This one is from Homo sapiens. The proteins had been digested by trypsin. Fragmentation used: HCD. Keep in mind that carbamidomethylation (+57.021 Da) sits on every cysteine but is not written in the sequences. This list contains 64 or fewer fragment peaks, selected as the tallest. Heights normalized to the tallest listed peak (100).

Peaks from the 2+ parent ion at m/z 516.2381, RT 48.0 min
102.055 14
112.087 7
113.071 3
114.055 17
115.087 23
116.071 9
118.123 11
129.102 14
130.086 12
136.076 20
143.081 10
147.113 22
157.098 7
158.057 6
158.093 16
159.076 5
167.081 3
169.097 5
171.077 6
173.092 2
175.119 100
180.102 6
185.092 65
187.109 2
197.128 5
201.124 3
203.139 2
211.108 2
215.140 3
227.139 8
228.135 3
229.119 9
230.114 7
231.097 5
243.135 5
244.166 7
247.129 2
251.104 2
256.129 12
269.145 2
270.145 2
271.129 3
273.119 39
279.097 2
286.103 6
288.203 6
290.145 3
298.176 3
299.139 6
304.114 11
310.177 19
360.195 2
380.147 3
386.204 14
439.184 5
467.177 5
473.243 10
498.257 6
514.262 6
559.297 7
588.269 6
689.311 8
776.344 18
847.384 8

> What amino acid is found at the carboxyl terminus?
Lysine, K.

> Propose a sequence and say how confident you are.
(ac)-AAASTDYYK
Posterior probability: 0.99

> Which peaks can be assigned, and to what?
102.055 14 unknown
112.087 7 unknown
113.071 3 unknown
114.055 17 b1
115.087 23 unknown
116.071 9 unknown
118.123 11 unknown
129.102 14 y1-H2O
130.086 12 y1-NH3
136.076 20 imm Y
143.081 10 unknown
147.113 22 y1
157.098 7 a2
158.057 6 unknown
158.093 16 unknown
159.076 5 unknown
167.081 3 b2-H2O
169.097 5 unknown
171.077 6 unknown
173.092 2 unknown
175.119 100 unknown
180.102 6 unknown
185.092 65 b2
187.109 2 unknown
197.128 5 unknown
201.124 3 unknown
203.139 2 unknown
211.108 2 unknown
215.140 3 unknown
227.139 8 unknown
228.135 3 a3
229.119 9 unknown
230.114 7 internal-AAS
231.097 5 unknown
243.135 5 unknown
244.166 7 unknown
247.129 2 unknown
251.104 2 unknown
256.129 12 b3
269.145 2 unknown
270.145 2 unknown
271.129 3 unknown
273.119 39 unknown
279.097 2 unknown
286.103 6 internal-STD-H2O
288.203 6 unknown
290.145 3 unknown
298.176 3 unknown
299.139 6 unknown
304.114 11 internal-STD
310.177 19 y2
360.195 2 unknown
380.147 3 internal-TDY
386.204 14 unknown
439.184 5 unknown
467.177 5 internal-STDY
473.243 10 y3
498.257 6 unknown
514.262 6 unknown
559.297 7 unknown
588.269 6 y4
689.311 8 y5
776.344 18 y6
847.384 8 y7

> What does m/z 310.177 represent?
The ion y2 gives the peak at m/z 310.177; it corresponds to the last 2 residues (YK), charge 1+.

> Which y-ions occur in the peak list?
y1, y2, y3, y4, y5, y6 and y7.

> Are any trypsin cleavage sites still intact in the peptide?
There are none.

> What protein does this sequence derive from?
Pyruvate dehydrogenase E1 component subunit alpha, somatic form, mitochondrial (PDHA1, P08559), residues 236 to 244.